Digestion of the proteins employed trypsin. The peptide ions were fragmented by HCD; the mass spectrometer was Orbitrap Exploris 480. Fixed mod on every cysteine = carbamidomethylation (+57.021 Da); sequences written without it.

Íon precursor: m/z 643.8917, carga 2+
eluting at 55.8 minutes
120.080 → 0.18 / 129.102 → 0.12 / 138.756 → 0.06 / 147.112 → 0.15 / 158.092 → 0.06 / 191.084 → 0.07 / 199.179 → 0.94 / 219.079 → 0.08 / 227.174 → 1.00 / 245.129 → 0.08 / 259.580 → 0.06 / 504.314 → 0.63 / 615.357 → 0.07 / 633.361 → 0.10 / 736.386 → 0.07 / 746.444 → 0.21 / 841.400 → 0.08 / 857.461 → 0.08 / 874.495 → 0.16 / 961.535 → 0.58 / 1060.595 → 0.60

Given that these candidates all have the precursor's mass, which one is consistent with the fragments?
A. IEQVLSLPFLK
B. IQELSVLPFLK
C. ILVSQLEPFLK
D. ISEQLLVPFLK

Which one? C, ILVSQLEPFLK.

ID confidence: very high, 99%
Assigned peaks:
120.080 immonium F
129.102 y1-H2O
147.112 y1
199.179 a2
227.174 b2
245.129 internal PF
504.314 y4
615.357 y5-H2O
633.361 y5
746.444 y6
857.461 y7-NH3
874.495 y7
961.535 y8
1060.595 y9